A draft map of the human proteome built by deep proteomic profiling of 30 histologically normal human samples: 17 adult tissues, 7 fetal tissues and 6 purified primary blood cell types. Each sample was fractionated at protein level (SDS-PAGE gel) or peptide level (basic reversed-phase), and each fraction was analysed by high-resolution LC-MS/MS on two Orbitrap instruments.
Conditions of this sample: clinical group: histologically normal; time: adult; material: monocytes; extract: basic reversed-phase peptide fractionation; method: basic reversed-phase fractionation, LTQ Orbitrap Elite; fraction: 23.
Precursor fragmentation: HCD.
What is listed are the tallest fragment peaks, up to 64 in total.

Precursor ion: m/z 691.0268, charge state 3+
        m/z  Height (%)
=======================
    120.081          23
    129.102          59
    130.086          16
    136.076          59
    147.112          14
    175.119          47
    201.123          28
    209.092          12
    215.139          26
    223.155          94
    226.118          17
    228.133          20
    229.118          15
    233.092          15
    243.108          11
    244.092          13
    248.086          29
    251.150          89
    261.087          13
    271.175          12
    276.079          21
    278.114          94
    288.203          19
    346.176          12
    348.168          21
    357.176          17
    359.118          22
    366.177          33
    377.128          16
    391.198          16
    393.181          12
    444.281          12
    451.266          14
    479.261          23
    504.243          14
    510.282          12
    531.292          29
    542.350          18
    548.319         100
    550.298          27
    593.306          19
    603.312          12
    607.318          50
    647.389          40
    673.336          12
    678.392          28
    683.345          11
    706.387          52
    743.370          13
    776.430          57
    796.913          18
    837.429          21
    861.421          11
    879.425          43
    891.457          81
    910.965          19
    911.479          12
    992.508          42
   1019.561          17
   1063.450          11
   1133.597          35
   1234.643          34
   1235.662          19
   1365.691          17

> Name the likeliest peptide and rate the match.
#1 HLDIAGVMTNKDEVPYLR	almost certain, 99%

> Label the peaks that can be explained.
Imm-Y at 136.076, y1 at 175.119, int. LD-28 at 201.123, a2 at 223.155, int. AGV at 228.133, int. LD at 229.118, b2 at 251.150, y2-17 at 271.175, y2 at 288.203, b3-18 at 348.168, int. DIAG at 357.176, b3 at 366.177, y3 at 451.266, b4 at 479.261, y8^2+ at 510.282, y4-17 at 531.292, y4 at 548.319, b5 at 550.298, b6 at 607.318, y5 at 647.389, a7 at 678.392, y11^2+ at 683.345, b7 at 706.387, y6 at 776.430, y14^2+ at 796.913, b8 at 837.429, y7 at 891.457, y16^2+ at 910.965, y8 at 1019.561, y9 at 1133.597, y10 at 1234.643, y11 at 1365.691

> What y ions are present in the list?
y1, y2, y3, y4, y5, y6, y7, y8, y9, y10, y11, y14 and y16.

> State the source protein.
Cytosol aminopeptidase (LAP3, P28838), residues 479 to 496.

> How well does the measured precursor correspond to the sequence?
The theoretical m/z is 691.0262, which gives an error of +0.8 ppm.

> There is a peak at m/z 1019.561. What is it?
m/z 1019.561 is assigned as y8, that is, the last 8 residues (KDEVPYLR), charge 1+.